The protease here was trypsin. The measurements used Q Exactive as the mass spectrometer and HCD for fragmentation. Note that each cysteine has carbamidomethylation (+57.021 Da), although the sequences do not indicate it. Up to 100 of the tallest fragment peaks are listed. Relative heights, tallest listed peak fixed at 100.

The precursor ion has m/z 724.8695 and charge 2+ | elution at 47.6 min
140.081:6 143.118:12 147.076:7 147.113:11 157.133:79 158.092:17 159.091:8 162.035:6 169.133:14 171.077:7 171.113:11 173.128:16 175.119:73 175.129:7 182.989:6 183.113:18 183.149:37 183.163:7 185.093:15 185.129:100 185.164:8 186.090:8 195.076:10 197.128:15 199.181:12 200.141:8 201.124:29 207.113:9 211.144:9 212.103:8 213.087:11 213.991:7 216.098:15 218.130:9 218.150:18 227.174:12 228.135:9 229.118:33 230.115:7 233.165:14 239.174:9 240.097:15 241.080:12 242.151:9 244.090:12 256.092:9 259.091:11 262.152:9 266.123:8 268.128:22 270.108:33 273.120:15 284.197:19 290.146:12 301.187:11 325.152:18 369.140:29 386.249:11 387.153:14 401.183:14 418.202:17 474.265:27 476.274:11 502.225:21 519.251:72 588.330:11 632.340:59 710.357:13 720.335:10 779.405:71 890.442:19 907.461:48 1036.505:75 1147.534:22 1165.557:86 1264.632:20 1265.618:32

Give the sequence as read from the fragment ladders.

Precursor at m/z 724.8695 and 2+, hence neutral mass 1447.724 Da.

y fragments, read from the C-terminus, starting with one water and one proton (19.018):
y1 175.119: +156.101 = R
y2 290.146: +115.027 = D
y3 418.202: +128.056 = Q
y4 519.251: +101.049 = T
y5 632.340: +113.089 = L/I
y6 779.405: +147.065 = F
y7 907.461: +128.056 = Q
y8 1036.505: +129.044 = E
y9 1165.557: +129.052 = E
y10 1264.632: +99.075 = V
Difference between MH+ and the last y ion: 184.10 = a mass that would fit P + S

b series | from N-terminus | start H+ (1.007):
b2 185.129: +184.122 = a mass that would fit A + L/I
b3 284.197: +99.068 = V

Together the steps give {184.122}VEEQFLTQDR, with each open stretch written as its mass. Mass does not tell L from I, so L stands for either.

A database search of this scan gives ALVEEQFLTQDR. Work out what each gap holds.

184.122 = AL (calculated 184.121)
Whole peptide: calculated 1447.731 Da, measured 1447.724.

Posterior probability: 0.99
Fragment ions:
| m/z | ion |
|---|---|
| 157.133 | a2 |
| 158.092 | y1-NH3 |
| 175.119 | y1 |
| 185.129 | b2 |
| 201.124 | int VE-CO |
| 212.103 | int TQ-H2O |
| 229.118 | int VE |
| 230.115 | int TQ |
| 241.080 | int EE-H2O |
| 259.091 | int EE |
| 273.120 | y2-NH3 |
| 284.197 | b3 |
| 290.146 | y2 |
| 369.140 | int EEQ-H2O |
| 387.153 | int EEQ |
| 401.183 | y3-NH3 |
| 418.202 | y3 |
| 502.225 | y4-NH3 |
| 519.251 | y4 |
| 632.340 | y5 |
| 779.405 | y6 |
| 890.442 | y7-NH3 |
| 907.461 | y7 |
| 1036.505 | y8 |
| 1147.534 | y9-H2O |
| 1165.557 | y9 |
| 1264.632 | y10 |